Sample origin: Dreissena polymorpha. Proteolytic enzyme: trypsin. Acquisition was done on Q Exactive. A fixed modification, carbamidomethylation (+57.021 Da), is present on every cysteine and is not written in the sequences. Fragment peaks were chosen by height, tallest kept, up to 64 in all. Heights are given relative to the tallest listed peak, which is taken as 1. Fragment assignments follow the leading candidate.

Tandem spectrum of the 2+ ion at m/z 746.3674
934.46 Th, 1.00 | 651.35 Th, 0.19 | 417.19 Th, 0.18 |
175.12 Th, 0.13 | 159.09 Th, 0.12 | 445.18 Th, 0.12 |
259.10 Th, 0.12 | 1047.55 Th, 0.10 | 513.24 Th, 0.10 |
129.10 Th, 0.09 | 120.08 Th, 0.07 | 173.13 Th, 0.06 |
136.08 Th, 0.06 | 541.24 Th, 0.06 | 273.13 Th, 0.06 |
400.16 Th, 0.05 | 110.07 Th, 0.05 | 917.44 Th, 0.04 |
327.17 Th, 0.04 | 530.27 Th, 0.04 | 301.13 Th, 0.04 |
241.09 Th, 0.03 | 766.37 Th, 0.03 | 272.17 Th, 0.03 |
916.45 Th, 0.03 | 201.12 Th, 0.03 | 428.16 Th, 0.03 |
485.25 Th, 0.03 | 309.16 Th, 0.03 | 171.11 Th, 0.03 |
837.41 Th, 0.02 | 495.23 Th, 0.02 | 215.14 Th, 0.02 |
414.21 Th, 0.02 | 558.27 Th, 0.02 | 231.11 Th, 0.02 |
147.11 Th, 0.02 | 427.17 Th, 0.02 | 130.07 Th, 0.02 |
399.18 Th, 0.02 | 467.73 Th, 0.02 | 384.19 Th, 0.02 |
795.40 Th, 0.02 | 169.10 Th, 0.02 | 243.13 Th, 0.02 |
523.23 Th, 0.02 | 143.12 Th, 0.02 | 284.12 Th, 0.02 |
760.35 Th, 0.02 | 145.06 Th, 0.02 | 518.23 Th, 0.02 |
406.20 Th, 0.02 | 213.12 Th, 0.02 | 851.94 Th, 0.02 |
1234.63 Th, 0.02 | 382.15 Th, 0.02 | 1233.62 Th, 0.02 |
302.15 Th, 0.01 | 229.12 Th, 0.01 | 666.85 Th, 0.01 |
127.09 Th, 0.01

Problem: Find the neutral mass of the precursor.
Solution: By the relation M = (m/z − 1.00728) × 2, M is 1490.720 Da.

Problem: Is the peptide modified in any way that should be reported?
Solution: No, nothing to report.

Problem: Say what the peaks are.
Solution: 120.08 (immonium F) | 145.06 (b(2)) | 159.09 (immonium W) | 169.10 (PA internal) | 175.12 (y(1)) | 215.14 (LE-28 internal) | 231.11 (a(3)) | 241.09 (b(3)-18) | 243.13 (LE internal) | 259.10 (b(3)) | 273.13 (NW-28 internal) | 284.12 (PAD internal) | 301.13 (NW internal) | 414.21 (NWI internal) | 417.19 (a(4)) | 427.17 (b(4)-18) | 428.16 (b(4)-17) | 445.18 (b(4)) | 467.73 (y(8)^2) | 518.23 (PADSF internal) | 530.27 (a(5)) | 541.24 (b(5)-17) | 558.27 (b(5)) | 651.35 (y(5)) | 766.37 (y(6)) | 837.41 (y(7)) | 916.45 (y(8)-18) | 917.44 (y(8)-17) | 934.46 (y(8)) | 1047.55 (y(9)) | 1233.62 (y(10)) | 1234.63 (y(10) isotope)

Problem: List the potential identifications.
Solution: GSNWIPADSFLER (0.99)

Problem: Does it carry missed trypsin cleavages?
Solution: Missed cleavages: none.

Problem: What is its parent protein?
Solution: beta-mannosidase (DPMN_076550, A0A9D3YNA2), residues 352 to 364; the same sequence is also encoded elsewhere (other genes: 1).

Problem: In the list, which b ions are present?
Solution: b2, b3, b4 and b5.